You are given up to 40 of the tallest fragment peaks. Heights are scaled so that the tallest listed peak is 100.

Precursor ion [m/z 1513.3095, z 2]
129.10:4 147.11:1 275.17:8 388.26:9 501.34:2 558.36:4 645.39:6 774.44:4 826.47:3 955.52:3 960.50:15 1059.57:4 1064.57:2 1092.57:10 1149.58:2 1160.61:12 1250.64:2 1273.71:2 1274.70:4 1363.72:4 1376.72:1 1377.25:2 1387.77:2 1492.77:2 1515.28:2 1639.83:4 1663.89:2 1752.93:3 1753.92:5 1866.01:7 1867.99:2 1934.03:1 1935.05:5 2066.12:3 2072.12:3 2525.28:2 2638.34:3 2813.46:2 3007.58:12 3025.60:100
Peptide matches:
1. VLKEENIEHGTIEFIITVGEESGLIGAK (prob. 99%)
Mods: none; Calculated mass: 3024.6019 Da; Mass error: +0.8 ppm; Explained intensity: 85%; Cleavages seen: 20 of 27; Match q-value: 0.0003; Source protein: Uncharacterized protein YqjE (yqjE, P54542); Organism: Bacillus subtilis; Order not fixed by the main ion series: V1-L2, K3-I7, G19-E20, G26-A27
Assignments: y1 = 147.11, y3 = 275.17, y4 = 388.26, y5 = 501.34, y6 = 558.36, y7 = 645.39, y8 = 774.44, y10 = 960.50, y11 = 1059.57, y12 = 1160.61, y13 = 1273.71, y19 = 1934.03, y26 = 2813.46, b7 = 826.47, b8 = 955.52, b9 = 1092.57, b10 = 1149.58, b11 = 1250.64, b12 = 1363.72, b13 = 1492.77, b14 = 1639.83, b15 = 1752.93, b16 = 1866.01, b18 = 2066.12, b23 = 2525.28, b24 = 2638.34, y1-H2O = 129.10, a9 = 1064.57, parent = 3025.60

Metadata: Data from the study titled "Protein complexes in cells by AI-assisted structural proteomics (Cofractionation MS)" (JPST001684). Organism of origin: Bacillus subtilis subsp. subtilis str. 168. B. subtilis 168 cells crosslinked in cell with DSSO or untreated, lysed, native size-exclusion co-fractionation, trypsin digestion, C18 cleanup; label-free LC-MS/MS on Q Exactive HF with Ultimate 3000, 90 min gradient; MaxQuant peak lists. Sample conditions: strain: 168. Protease for the digest: trypsin.